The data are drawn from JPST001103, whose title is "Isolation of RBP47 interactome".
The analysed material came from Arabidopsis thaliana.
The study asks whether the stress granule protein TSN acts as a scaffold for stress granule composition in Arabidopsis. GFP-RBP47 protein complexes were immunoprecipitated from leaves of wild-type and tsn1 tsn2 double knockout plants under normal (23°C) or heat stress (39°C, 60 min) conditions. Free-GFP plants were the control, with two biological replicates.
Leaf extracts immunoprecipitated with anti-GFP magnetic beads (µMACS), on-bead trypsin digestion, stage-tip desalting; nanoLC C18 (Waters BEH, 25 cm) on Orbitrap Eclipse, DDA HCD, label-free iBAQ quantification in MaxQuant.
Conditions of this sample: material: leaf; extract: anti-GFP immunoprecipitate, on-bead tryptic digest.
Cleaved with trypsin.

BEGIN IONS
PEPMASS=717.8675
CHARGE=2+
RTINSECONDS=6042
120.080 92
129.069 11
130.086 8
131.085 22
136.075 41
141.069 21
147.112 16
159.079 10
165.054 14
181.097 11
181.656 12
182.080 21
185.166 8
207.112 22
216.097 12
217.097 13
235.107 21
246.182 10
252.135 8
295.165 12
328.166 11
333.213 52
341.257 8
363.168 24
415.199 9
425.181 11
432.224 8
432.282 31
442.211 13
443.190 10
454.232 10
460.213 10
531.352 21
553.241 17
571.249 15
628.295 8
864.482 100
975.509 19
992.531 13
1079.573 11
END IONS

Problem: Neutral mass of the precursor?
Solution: (m/z − 1.00728) × 2 = 1433.720 Da.

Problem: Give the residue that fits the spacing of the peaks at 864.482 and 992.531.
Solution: Taking the difference yields 128.049, in agreement with glutamine (Q), residue mass 128.059.

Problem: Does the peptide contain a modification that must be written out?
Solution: Yes, the following: cyclisation to pyroglutamate on the N-terminus.

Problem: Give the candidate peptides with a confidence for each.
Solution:
1. [-17.0265]-QPFSQFGEVVSVK, 0.99

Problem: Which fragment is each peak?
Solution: 120.080 immonium F | 130.086 y1-NH3 | 147.112 y1 | 181.097 a2 | 207.112 internal-FS-CO | 216.097 internal-SQ | 217.097 internal-FS-H2O | 235.107 internal-FS | 246.182 y2 | 328.166 a3 | 333.213 y3 | 363.168 internal-FSQ | 415.199 a4 | 425.181 b4-H2O | 432.282 y4 | 443.190 b4 | 531.352 y5 | 553.241 b5-H2O | 571.249 b5 | 864.482 y8 | 975.509 y9-NH3 | 992.531 y9 | 1079.573 y10

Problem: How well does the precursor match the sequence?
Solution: Calc. m/z 717.8668, error +1.0 ppm.

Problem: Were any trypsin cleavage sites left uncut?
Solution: None were missed.

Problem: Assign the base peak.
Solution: At m/z 864.482: y8, corresponding to the last 8 residues (FGEVVSVK), charge 1+.

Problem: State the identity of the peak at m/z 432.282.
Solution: At m/z 432.282 the ion is y4, which denotes the last 4 residues (VSVK), charge 1+.